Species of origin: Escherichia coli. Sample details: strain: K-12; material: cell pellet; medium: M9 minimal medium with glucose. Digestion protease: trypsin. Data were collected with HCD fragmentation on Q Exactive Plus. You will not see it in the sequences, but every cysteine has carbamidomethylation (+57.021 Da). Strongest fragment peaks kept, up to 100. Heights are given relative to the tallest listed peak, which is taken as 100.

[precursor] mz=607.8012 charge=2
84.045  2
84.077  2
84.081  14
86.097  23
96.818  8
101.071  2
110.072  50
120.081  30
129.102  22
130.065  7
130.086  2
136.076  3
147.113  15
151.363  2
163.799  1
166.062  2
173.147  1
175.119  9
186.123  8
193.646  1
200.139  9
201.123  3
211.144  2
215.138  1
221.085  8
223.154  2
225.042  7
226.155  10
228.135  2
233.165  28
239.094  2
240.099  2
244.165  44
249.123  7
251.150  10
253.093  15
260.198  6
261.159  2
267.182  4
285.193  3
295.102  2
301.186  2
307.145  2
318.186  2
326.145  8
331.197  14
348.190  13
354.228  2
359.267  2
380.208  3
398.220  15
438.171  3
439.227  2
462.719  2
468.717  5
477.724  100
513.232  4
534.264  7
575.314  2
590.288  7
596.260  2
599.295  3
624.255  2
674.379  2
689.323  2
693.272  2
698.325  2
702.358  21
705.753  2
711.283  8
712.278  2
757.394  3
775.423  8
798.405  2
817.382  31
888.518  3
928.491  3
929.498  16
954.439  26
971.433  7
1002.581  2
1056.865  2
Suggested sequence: FLHDGQWSPK
Confidence in the match: confident
Mods: none
Calculated monoisotopic mass: 1213.5880 Da
Share of listed intensity explained: 70%
Bonds covered: 8 of 9
Taxon: Escherichia coli
Measured neutral mass: 1213.588 Da
Residues the ladder does not order: G5-Q6
Explained peaks:
  477.724 y8++
  110.072 H immonium
  244.165 y2
  817.382 y7
  120.081 F immonium
  233.165 a2
  954.439 y8
  86.097 L/I immonium
  129.102 y1-H2O
  702.358 y6
  253.093 internal HD
  398.220 b3
  147.113 y1
  84.081 K-NH3 immonium
  331.197 y3
  226.155 y2-H2O
  251.150 internal LH
  971.433 b8
  534.264 y9++
  468.717 y8-H2O++
  438.171 internal HDGQ
  380.208 b3-H2O
  101.071 Q immonium
  261.159 b2
  698.325 b6
  223.154 internal LH-CO
  84.045 Q-NH3 immonium
  130.086 y1-NH3